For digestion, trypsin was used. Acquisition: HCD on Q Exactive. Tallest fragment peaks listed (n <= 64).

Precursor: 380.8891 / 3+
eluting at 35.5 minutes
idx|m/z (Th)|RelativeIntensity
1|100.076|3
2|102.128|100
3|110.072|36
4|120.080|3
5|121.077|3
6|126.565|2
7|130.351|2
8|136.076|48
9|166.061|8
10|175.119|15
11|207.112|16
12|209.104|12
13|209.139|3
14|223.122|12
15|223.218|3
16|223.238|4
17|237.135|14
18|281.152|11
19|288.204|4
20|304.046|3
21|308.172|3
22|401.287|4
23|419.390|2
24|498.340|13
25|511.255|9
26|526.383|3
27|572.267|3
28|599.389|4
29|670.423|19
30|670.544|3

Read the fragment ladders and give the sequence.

The precursor is at m/z 380.8891, its charge is 3+, and its neutral mass is 1139.645 Da.

With water plus a proton (19.018) as the starting point, the y ladder from the C-terminus reads:
y1 175.119: +156.101 = R
y2 288.204: +113.085 = L/I
y3 401.287: +113.083 = L/I
y4 498.340: +97.053 = P
y5 599.389: +101.049 = T
y6 670.423: +71.034 = A
Subtract the last y ion from the whole peptide (MH+): 470.23 = an unassigned stretch

These steps get as far as <470.23>ATPLLR, leaving the gaps open. L stands for leucine or isoleucine, which have the same mass.

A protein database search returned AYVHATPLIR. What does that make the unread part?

470.23 Da is AYVH, whose residues add up to 470.228.
The peptide's calculated mass is 1139.645 Da.

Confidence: 99%
Annotated peaks: immonium H at 110.072, immonium Y at 136.076, y1 at 175.119, a2 at 207.112, HA internal at 209.104, VH-CO internal at 209.139, VH internal at 237.135, y2 at 288.204, VHA internal at 308.172, y3 at 401.287, y4 at 498.340, y5 at 599.389, y6 at 670.423